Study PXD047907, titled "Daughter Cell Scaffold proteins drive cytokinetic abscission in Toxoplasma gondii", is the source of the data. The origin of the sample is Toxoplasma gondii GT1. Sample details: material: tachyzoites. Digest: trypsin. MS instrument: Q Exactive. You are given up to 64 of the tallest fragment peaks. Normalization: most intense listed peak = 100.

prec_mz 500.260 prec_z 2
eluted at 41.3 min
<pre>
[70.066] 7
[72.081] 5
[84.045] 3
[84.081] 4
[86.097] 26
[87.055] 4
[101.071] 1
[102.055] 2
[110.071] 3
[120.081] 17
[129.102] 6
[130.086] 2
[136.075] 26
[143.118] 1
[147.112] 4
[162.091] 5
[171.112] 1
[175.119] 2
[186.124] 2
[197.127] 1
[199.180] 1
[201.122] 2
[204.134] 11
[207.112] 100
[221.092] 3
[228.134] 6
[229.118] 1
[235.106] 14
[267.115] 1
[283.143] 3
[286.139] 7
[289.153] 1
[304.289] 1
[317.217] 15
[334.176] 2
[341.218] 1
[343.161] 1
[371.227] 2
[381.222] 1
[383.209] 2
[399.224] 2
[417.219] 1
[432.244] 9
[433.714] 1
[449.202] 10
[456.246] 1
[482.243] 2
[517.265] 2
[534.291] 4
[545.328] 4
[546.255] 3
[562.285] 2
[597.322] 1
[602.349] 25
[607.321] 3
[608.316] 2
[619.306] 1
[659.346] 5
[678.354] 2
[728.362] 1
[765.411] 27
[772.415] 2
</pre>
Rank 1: SFYGLDLGK
Posterior probability: 0.99
Modifications: none
Monoisotopic mass: 998.5073 Da
Explained intensity: 79%
Backbone bonds with an ion: 7 of 8
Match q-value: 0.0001
Source protein: 40S ribosomal protein S8 (TGGT1_245460, S7WHE0)
Precursor neutral mass: 998.505 Da
Residues whose order the peaks leave open: S1-F2
Assignments:
<pre>
[70.066] 7 (n/a)
[72.081] 5 (n/a)
[84.045] 3 (n/a)
[84.081] 4 (imm K-NH3)
[86.097] 26 (imm L/I)
[87.055] 4 (n/a)
[101.071] 1 (n/a)
[102.055] 2 (n/a)
[110.071] 3 (n/a)
[120.081] 17 (imm F)
[129.102] 6 (y1-H2O)
[130.086] 2 (y1-NH3)
[136.075] 26 (imm Y)
[143.118] 1 (GL-CO internal)
[147.112] 4 (y1)
[162.091] 5 (n/a)
[171.112] 1 (GL internal)
[175.119] 2 (n/a)
[186.124] 2 (y2-H2O)
[197.127] 1 (n/a)
[199.180] 1 (n/a)
[201.122] 2 (LD-CO internal)
[204.134] 11 (y2)
[207.112] 100 (a2)
[221.092] 3 (YG internal)
[228.134] 6 (n/a)
[229.118] 1 (LD internal)
[235.106] 14 (b2)
[267.115] 1 (n/a)
[283.143] 3 (n/a)
[286.139] 7 (GLD internal)
[289.153] 1 (n/a)
[304.289] 1 (n/a)
[317.217] 15 (y3)
[334.176] 2 (YGL internal)
[341.218] 1 (n/a)
[343.161] 1 (n/a)
[371.227] 2 (n/a)
[381.222] 1 (n/a)
[383.209] 2 (y7++)
[399.224] 2 (GLDL internal)
[417.219] 1 (n/a)
[432.244] 9 (y4)
[433.714] 1 (n/a)
[449.202] 10 (YGLD internal)
[456.246] 1 (n/a)
[482.243] 2 (n/a)
[517.265] 2 (n/a)
[534.291] 4 (n/a)
[545.328] 4 (y5)
[546.255] 3 (n/a)
[562.285] 2 (n/a)
[597.322] 1 (n/a)
[602.349] 25 (y6)
[607.321] 3 (n/a)
[608.316] 2 (n/a)
[619.306] 1 (n/a)
[659.346] 5 (n/a)
[678.354] 2 (n/a)
[728.362] 1 (n/a)
[765.411] 27 (y7)
[772.415] 2 (n/a)
</pre>